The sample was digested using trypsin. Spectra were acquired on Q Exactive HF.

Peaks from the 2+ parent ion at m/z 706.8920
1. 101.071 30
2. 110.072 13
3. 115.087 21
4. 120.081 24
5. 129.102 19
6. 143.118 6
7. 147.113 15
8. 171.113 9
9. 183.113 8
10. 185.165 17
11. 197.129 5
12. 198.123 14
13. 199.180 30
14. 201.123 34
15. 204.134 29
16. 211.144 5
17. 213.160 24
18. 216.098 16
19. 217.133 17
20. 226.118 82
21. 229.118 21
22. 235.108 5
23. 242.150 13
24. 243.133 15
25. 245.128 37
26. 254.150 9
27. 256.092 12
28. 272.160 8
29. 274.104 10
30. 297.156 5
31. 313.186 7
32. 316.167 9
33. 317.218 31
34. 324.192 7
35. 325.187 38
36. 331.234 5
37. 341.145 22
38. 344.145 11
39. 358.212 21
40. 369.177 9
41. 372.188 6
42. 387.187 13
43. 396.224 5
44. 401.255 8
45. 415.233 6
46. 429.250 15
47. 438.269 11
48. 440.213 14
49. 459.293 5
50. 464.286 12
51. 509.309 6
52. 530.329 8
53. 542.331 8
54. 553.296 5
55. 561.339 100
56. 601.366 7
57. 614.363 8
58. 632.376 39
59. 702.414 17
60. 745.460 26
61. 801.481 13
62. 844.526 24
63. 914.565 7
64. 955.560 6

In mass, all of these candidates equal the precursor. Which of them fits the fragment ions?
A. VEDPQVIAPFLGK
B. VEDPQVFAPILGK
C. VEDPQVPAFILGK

A - VEDPQVIAPFLGK.

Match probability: 99%
Peak assignments:
101.071,immonium Q
120.081,immonium F
129.102,y1-H2O
147.113,y1
201.123,a2
204.134,y2
229.118,b2
316.167,internal APF
317.218,y3
325.187,internal PQV
341.145,internal DPQ
344.145,b3
358.212,internal PFL
415.233,internal PFLG
429.250,internal IAPF
438.269,internal PQVI
440.213,internal DPQV
464.286,y4
509.309,internal PQVIA
561.339,y5
632.376,y6
745.460,y7
844.526,y8
955.560,y9-NH3